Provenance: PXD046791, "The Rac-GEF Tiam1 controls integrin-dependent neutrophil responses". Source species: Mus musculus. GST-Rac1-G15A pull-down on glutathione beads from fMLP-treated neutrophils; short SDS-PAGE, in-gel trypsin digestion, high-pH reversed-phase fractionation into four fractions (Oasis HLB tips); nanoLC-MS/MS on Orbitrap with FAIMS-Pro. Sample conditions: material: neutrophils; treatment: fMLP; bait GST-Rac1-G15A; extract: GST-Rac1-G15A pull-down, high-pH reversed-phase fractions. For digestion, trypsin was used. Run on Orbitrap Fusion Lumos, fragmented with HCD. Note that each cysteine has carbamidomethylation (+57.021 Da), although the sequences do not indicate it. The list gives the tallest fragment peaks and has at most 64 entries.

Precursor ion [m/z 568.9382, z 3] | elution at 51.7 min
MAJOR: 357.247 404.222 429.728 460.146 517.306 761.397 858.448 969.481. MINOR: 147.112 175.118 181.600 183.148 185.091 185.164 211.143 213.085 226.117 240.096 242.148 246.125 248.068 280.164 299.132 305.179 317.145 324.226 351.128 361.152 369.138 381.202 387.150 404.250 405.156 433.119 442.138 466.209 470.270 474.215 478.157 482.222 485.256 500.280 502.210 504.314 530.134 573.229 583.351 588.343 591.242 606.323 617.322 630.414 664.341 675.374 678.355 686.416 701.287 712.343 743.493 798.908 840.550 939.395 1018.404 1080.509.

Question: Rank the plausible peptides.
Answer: ETSCLQQPPCFPLK
Match confidence: 0.99
Other candidates: none

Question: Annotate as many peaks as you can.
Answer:
147.112: y1+
183.148: int(PL-CO)
211.143: int(PL)
213.085: b2-H2O+
226.117: int(QP)
242.148: int(LQ)
248.068: int(SC)
357.247: y3+
361.152: int(SCL)
381.202: y6++
405.156: int(PCF)
429.728: y7++
460.146: b4-H2O+
478.157: b4+
502.210: int(PPCF)
504.314: y4+
573.229: b5-H2O+
591.242: b5+
664.341: y5+
701.287: b6-H2O+
712.343: int(PPCFPL)
761.397: y6+
858.448: y7+
969.481: y8-NH3+